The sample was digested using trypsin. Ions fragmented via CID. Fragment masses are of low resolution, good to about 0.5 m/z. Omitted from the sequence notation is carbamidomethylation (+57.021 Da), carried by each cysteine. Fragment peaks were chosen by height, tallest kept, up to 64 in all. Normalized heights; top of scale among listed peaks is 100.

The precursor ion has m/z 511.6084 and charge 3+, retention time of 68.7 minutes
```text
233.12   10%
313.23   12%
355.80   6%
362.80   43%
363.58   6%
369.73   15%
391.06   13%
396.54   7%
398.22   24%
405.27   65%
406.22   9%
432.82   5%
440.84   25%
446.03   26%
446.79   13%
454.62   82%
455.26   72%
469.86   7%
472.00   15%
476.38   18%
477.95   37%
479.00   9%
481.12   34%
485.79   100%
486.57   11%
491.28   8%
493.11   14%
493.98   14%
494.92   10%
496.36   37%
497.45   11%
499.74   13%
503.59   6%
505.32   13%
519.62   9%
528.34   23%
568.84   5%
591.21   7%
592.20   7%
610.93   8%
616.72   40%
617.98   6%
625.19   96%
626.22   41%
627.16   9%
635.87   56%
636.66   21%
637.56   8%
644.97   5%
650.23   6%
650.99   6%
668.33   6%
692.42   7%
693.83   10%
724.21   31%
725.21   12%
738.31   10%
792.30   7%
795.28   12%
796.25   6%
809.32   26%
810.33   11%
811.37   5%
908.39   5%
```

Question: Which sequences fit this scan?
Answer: QHVLLFAVFDESK - high, 99%

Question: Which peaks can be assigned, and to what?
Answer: y5²⁺ at 313.23 | y6²⁺ or y3 at 362.80 | b6²⁺ at 369.73 | y7²⁺ at 398.22 | b7²⁺ at 405.27 | b8²⁺ at 454.62 | y8²⁺ at 472.00 | y4 at 477.95 | y4 iso1 at 479.00 | y9²⁺ or b9²⁺ at 528.34 | b5 at 591.21 | y5 at 625.19 | y5 iso1 at 626.22 | b11²⁺ at 650.23 | b12²⁺ or y12-H2O²⁺ at 693.83 | y6 at 724.21 | y6 iso1 at 725.21 | b6 at 738.31 | b7-NH3 at 792.30 | y7 at 795.28 | y7 iso1 at 796.25 | b7 at 809.32 | b7 iso1 at 810.33 | b8 at 908.39

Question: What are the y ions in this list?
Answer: y4, y5, y6, y7 and y8.

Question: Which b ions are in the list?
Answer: b5, b6, b7, b8 and b11.

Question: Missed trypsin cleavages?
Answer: No missed sites.

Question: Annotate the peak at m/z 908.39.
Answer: Peak m/z 908.39 -> b8: the first 8 residues (QHVLLFAV), charge 1+.